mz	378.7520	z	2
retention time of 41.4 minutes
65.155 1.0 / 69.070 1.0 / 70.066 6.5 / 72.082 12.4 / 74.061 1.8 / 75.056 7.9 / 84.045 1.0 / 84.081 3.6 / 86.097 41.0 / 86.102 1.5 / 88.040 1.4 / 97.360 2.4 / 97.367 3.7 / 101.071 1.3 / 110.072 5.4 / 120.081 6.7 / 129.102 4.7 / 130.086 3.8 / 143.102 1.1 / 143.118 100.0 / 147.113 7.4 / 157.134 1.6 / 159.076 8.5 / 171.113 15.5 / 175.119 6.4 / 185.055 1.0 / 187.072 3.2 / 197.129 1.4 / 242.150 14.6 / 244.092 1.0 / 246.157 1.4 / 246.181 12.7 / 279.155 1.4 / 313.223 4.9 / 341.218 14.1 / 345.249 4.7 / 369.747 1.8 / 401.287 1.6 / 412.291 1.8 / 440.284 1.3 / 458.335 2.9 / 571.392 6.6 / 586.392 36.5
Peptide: GIGALVVK
Estimated confidence: 0.99
Molecular formula: C35H65N9O9; Precursor error: -1.4 ppm; Bonds covered: 5 of 7; Species: Paracoccus denitrificans
Fragment ions: immonium V at 72.082; immonium K-NH3 at 84.081; immonium L/I at 86.097; y1-H2O at 129.102; y1-NH3 at 130.086; a2 at 143.118; y1 at 147.113; b2 at 171.113; int(IGA) at 242.150; y2 at 246.181; int(GALV) at 341.218; y3 at 345.249; p-H2O++ at 369.747; y4 at 458.335; y6 at 586.392

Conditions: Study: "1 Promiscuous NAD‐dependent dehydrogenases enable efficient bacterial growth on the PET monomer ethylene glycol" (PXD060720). Sample: Paracoccus denitrificans SD1. The proteins had been digested by trypsin. These are HCD spectra acquired on Orbitrap Exploris 480.